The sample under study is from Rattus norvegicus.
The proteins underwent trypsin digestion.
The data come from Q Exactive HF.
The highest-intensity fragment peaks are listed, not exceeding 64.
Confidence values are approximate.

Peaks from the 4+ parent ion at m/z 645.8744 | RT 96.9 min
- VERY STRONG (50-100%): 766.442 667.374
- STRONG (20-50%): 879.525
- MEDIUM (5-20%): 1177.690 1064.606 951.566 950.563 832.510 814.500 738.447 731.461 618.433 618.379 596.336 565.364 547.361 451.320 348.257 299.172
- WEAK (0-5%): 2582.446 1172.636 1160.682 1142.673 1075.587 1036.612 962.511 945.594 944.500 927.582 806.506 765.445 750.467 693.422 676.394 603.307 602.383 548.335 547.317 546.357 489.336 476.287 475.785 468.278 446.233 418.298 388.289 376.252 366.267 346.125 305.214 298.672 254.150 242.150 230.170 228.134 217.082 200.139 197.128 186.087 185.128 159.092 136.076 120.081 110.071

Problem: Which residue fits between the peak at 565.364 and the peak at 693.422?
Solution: The gap amounts to 128.058; the matching residue is glutamine (Q) at residue mass 128.059.

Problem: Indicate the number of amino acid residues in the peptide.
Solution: Peptide length = 18 residues.

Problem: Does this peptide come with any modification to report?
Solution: Yes. Reportable: a TMTpro tag on the N-terminus and a TMTpro tag on K18.

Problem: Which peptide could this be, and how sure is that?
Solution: (tmtpro)-AIELTLQSLGVSEELQNK(tmtpro) (secure)

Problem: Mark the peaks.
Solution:
- a1, 348.26
- b5-H2O, 814.50
- b5, 832.51
- y1, 451.32
- b3, 618.38
- y2, 565.36
- b4, 731.46
- b2, 489.34
- y3, 693.42
- whole tag, 305.21
- b6-H2O, 927.58
- b1, 376.25
- y3-NH3, 676.39
- y5²⁺, 468.28
- b6, 945.59
- b8-H2O, 1142.67
- b8, 1160.68
- y4, 806.51
- SEE internal, 346.13
- y2-NH3, 548.34

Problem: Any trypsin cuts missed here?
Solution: None present.